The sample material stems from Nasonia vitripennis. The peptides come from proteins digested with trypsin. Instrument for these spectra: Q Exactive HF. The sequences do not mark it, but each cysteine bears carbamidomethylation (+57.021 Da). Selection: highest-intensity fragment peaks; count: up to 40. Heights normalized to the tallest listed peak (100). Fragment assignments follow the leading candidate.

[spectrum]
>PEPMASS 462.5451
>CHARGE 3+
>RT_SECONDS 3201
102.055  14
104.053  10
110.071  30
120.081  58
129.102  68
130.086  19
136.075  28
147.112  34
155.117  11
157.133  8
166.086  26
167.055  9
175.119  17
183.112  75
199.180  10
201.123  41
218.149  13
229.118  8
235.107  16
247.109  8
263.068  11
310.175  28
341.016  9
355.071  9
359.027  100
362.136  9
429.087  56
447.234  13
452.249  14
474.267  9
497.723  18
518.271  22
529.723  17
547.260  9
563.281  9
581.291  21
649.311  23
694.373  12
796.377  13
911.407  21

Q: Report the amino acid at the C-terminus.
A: K, that is, lysine.

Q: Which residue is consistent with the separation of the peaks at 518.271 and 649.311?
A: Delta = 131.040; match: methionine (M) (residue mass 131.040).

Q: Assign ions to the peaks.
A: y1 (147.112); y2 (310.175); y3 (447.234); y4 (518.271); y5 (649.311); y6 (796.377); y7 (911.407); y8++ (529.723); b2 (229.118); y1-H2O (129.102); y1-NH3 (130.086); y8-CH4SO++ (497.723); a1 (102.055); a2 (201.123); internal VM(+15.99) (247.109); internal M(+15.99)D (263.068); internal VM(+15.99)D (362.136); immonium M (104.053); immonium H (110.071); immonium F (120.081); immonium Y (136.075)

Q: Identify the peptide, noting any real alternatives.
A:
- EVVM(+15.99)DFMAHYK - 0.99